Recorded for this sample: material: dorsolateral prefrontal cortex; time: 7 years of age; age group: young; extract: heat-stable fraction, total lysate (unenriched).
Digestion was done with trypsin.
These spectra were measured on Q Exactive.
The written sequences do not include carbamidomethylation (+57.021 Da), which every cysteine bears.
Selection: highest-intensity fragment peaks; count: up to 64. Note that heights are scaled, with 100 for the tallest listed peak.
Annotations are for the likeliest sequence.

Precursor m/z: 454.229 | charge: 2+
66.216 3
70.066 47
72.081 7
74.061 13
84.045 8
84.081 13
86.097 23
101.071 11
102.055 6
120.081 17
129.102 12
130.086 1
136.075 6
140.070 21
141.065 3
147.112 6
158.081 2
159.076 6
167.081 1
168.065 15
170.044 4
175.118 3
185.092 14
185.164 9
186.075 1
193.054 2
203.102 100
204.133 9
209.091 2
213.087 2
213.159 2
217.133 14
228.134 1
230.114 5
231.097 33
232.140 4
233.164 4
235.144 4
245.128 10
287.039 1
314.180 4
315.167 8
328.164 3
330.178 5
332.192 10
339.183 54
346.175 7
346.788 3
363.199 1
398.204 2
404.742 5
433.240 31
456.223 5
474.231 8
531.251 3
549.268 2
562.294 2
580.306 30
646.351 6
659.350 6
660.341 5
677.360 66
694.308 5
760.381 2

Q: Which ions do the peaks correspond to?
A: 147.112 = y1 +K, 204.133 = y2 +G, 332.192 = y3 +Q, 433.240 = y4 +T, 580.306 = y5 +F, 677.360 = y6 +P, 339.183 = y6²⁺, 231.097 = b2 +TE, 129.102 = y1-H2O, 130.086 = y1-NH3, 314.180 = y3-H2O, 315.167 = y3-NH3, 562.294 = y5-H2O, 659.350 = y6-H2O, 330.178 = y6-H2O²⁺, 213.087 = b2-H2O, 74.061 = a1, 203.102 = a2, 217.133 = int PF-CO, 230.114 = int TQ, 245.128 = int PF, 328.164 = int PFT-H2O, 346.175 = int PFT, 474.231 = int PFTQ, 531.251 = int PFTQG, 70.066 = P immonium, 84.045 = E-H2O immonium, 84.081 = K-NH3 immonium, 101.071 = Q immonium, 102.055 = E immonium, 120.081 = F immonium

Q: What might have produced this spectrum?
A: TEPFTQGK (99%)

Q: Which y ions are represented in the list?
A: y1, y2, y3, y4, y5 and y6.